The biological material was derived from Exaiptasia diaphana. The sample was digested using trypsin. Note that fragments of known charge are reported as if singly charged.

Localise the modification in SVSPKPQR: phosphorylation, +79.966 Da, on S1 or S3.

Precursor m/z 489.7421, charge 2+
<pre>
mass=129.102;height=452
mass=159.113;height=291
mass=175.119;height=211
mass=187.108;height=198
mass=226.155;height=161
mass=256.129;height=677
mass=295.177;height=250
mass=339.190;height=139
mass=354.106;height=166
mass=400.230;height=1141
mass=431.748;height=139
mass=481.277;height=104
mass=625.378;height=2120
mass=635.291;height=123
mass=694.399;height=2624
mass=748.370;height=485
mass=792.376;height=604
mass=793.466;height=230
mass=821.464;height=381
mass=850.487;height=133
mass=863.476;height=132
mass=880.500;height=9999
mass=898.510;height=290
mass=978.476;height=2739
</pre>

Take b2 at 187.108 and y6 at 792.376: this evidence fits S3 and not S1. The modification resides on S3; written in full, SVS(ph)PKPQR.

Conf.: confident, 99%
Peak labels: 978.476 precursor; 694.399 y6-H3PO4; 625.378 y5; 400.230 y3; 256.129 b3-H3PO4; 792.376 y6; 159.113 a2; 793.466 y7-H3PO4; 175.119 y1; 187.108 b2; 354.106 b3; 481.277 b5-H3PO4